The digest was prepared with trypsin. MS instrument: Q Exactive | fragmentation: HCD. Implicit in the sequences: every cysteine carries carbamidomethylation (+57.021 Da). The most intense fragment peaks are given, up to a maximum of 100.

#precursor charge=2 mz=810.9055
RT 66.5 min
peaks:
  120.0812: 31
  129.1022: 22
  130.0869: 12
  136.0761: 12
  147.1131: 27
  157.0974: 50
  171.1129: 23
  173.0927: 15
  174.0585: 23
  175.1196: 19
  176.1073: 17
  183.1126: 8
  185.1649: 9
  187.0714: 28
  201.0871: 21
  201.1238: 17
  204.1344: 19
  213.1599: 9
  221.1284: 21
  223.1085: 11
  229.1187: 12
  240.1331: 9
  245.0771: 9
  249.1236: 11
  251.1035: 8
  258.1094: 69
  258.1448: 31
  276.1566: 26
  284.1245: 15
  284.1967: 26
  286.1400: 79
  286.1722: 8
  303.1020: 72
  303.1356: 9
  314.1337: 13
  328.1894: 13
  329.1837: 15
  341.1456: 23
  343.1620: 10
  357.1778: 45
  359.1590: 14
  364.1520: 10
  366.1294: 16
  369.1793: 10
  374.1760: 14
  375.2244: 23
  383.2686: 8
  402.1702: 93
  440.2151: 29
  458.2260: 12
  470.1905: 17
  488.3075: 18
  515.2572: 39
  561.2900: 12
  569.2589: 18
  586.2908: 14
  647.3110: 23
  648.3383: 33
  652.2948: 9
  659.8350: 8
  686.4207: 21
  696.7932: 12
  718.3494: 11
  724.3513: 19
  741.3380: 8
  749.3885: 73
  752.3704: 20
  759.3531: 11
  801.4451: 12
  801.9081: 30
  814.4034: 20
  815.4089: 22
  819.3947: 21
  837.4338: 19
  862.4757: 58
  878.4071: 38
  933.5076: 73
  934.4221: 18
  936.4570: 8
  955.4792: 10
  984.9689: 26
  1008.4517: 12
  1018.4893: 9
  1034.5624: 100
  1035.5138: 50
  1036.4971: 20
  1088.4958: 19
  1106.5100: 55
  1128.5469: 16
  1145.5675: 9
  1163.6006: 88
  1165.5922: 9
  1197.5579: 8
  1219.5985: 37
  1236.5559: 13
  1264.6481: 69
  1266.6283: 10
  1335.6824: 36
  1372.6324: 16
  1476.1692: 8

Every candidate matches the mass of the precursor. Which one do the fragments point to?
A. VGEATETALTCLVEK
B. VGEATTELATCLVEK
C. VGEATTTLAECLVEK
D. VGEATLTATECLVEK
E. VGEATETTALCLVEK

A; VGEATETALTCLVEK. Compare the matched b and y ions: 17 for A, 14 for B, 12 for C, 12 for D and 14 for E.

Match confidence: 90%
Fragment ions: a2 (129.1022), y1-NH3 (130.0869), y1 (147.1131), b2 (157.0974), AT internal (173.0927), LV-CO internal (185.1649), GE internal (187.0714), EA internal (201.0871), VE-CO internal (201.1238), LV internal (213.1599), VE internal (229.1187), GEA internal (258.1094), a3 (258.1448), y2 (276.1566), b3 (286.1400), a4 (329.1837), b4 (357.1778), GEAT internal (359.1590), y3 (375.2244), b5-H2O (440.2151), b5 (458.2260), y4 (488.3075), b6-H2O (569.2589), y5 (648.3383), y12-NH3++ (659.8350), y13-NH3++ (724.3513), b8-H2O (741.3380), y6 (749.3885), y14-H2O++ (752.3704), b8 (759.3531), precursor-H2O++ (801.9081), y7 (862.4757), y8 (933.5076), b10-H2O (955.4792), y9 (1034.5624), y10 (1163.6006), y11 (1264.6481), y12 (1335.6824)
Likely also present: FTDEYQLYEDIGK [z=2] - y2 (204.1344), b2 (249.1236), b3 (364.1520), y5 (561.2900), y7 (837.4338), y11 (1372.6324)